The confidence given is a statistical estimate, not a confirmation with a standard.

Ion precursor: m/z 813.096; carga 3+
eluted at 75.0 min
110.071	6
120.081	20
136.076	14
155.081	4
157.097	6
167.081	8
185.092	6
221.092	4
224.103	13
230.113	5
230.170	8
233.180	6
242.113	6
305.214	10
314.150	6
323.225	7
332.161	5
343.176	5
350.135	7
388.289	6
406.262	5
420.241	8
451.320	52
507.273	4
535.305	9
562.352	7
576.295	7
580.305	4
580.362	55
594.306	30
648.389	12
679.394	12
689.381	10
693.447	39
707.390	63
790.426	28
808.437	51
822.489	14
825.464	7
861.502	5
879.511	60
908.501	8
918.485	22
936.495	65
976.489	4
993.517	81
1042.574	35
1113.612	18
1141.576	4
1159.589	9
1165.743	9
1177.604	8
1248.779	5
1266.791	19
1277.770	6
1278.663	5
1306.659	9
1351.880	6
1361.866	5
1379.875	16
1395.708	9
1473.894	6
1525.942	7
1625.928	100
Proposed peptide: [+304.2071]-DSSITQGPSFAYGELEK[+304.2071]
Est. probability: 99%
Monoisotopic mass: 2436.2670 Da; Share of listed intensity explained: 76%; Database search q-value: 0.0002; From protein: Myosin-11 (Fragments) (Myh11, Q63862); Measured neutral mass: 2436.266 Da
Fragment ions:
  120.081 imm F
  136.076 imm Y
  155.081 int. GP
  157.097 int. PS-28
  167.081 int. PS-18
  185.092 int. PS
  221.092 int. YG
  224.103 int. GPS-18
  230.113 int. TQ
  242.113 int. GPS
  305.214 cleaved tag
  314.150 int. PSF-18
  332.161 int. PSF
  350.135 int. YGE
  420.241 b1
  451.320 y1
  507.273 b2
  562.352 y2-18
  576.295 b3-18
  580.362 y2
  594.306 b3
  679.394 a4
  689.381 b4-18
  693.447 y3
  707.390 b4
  790.426 b5-18
  808.437 b5
  822.489 y4
  861.502 y5-18
  879.511 y5
  908.501 a6
  918.485 b6-18
  936.495 b6
  976.489 b7-17
  993.517 b7
  1042.574 y6
  1113.612 y7
  1159.589 b9-18
  1177.604 b9
  1306.659 b10-18
  1395.708 b11

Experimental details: Organism(s): Rattus norvegicus. Experimental condition: material: hippocampus; time: aged (70 weeks old at start); tmt mix: ethanol gavage and water gavage rats; fraction: 21. Digestion was done with trypsin. MS used: Q Exactive HF.